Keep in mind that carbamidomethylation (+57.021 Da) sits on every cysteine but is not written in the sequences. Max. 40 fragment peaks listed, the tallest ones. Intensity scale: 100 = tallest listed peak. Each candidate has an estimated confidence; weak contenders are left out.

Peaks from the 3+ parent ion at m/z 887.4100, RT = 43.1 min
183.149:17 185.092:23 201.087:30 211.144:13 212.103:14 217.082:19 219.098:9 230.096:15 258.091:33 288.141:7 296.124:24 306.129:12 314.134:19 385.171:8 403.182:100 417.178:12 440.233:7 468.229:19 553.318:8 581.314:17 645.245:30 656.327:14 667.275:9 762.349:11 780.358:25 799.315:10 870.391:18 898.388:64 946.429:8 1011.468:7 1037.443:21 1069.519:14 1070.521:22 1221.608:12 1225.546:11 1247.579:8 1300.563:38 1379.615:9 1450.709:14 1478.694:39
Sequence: MGVESYLPCPLLPSYHCPGVPSEA
Confidence: probable
Modifications: only the fixed ones
Protein match: Prolyl hydroxylase EGLN2 (EGLN2, Q96KS0)
Residues: 34-57
Peptide ends: one end was not made by the enzyme
Residues whose order the peaks leave open: M1-E4, S5-Y6, P8-C9, P10-L11, P13-C17, P18-V20, E23-A24
Fragment ions:
183.149 17 ?
185.092 23 ?
201.087 30 y2-H2O
211.144 13 ?
212.103 14 ?
217.082 19 ?
219.098 9 y2
230.096 15 ?
258.091 33 ?
288.141 7 ?
296.124 24 int PSE-H2O
306.129 12 y3
314.134 19 int PSE
385.171 8 y4-H2O
403.182 100 y4
417.178 12 b4
440.233 7 ?
468.229 19 int LPCP
553.318 8 ?
581.314 17 int PCPLL
645.245 30 int PSYHC
656.327 14 y7
667.275 9 b6
762.349 11 b7-H2O
780.358 25 b7
799.315 10 ?
870.391 18 ?
898.388 64 ?
946.429 8 ?
1011.468 7 ?
1037.443 21 b9
1069.519 14 ?
1070.521 22 ?
1221.608 12 ?
1225.546 11 ?
1247.579 8 b11
1300.563 38 y12
1379.615 9 ?
1450.709 14 ?
1478.694 39 ?

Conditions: The sample was obtained from Homo sapiens. The sample: material: cell lysate GST pull-down; extract: GST affinity purification, tryptic peptides. Digestion was done with trypsin. Instrument and fragmentation method: Q Exactive, HCD.